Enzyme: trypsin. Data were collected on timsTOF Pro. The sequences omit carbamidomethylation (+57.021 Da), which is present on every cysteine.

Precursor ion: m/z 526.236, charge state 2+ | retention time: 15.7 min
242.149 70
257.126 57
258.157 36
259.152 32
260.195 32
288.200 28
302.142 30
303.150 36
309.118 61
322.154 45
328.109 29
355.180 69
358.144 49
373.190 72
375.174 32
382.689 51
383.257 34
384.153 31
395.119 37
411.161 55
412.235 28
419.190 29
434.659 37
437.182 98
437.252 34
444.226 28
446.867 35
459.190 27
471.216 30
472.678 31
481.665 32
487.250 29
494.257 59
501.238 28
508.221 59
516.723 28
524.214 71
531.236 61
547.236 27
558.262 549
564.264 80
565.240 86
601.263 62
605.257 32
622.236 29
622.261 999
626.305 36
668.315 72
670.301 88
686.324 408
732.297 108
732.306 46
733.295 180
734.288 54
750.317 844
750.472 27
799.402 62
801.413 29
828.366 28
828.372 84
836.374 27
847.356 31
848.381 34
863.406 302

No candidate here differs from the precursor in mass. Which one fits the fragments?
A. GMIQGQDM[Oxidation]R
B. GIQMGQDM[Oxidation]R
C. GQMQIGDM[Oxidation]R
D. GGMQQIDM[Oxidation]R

Answer: A
Count the b and y ions that match: 6 for A, 4 for B, 3 for C and 2 for D.

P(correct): 0.99
Fragment assignments: 242.149 = int IQ, 258.157 = y2-CH4SO, 322.154 = y2, 373.190 = int MIQ, 437.182 = y3, 501.238 = y4-CH4SO, 547.236 = y4-H2O, 558.262 = y5-CH4SO, 565.240 = y4, 622.261 = y5, 686.324 = y6-CH4SO, 732.306 = y6-H2O, 733.295 = y6-NH3, 750.317 = y6, 799.402 = y7-CH4SO, 863.406 = y7